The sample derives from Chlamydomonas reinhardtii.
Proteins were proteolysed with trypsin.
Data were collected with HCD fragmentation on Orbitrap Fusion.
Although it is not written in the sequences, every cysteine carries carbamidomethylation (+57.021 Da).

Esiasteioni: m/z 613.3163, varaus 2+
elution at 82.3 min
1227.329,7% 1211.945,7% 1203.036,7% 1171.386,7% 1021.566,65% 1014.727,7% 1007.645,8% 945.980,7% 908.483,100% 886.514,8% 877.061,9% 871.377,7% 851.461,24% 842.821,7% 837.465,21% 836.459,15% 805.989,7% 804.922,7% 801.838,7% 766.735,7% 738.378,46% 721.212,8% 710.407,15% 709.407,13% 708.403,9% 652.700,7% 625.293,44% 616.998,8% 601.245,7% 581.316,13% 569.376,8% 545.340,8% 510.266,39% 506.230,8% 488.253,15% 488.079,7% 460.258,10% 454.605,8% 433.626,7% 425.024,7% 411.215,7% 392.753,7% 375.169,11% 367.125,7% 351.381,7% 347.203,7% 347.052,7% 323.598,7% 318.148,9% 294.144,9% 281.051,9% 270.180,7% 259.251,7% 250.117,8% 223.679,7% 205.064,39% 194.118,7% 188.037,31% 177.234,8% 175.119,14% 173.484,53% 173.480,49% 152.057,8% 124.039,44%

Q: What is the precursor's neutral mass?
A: 1224.618 Da, from (m/z − 1.00728) × 2.

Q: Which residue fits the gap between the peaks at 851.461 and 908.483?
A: The spacing comes out at 57.022. That corresponds to glycine (G), residue mass 57.021.

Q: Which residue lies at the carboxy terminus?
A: It is arginine (R).

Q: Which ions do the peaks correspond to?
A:
mz,ion
175.119,y1
205.064,b2
318.148,b3
347.203,y3
375.169,b4
460.258,a5
488.253,b5
510.266,y4
581.316,precursor-CH4SO^2
625.293,y5
738.378,y6
851.461,y7
908.483,y8
1021.566,y9

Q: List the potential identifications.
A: GM[Oxidation]LGLIDYATR (99%)

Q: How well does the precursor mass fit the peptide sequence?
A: Computed m/z 613.3159, giving +0.6 ppm error.

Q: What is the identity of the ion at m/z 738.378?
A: The m/z 738.378 peak is y6, meaning the last 6 residues (IDYATR), charge 1+.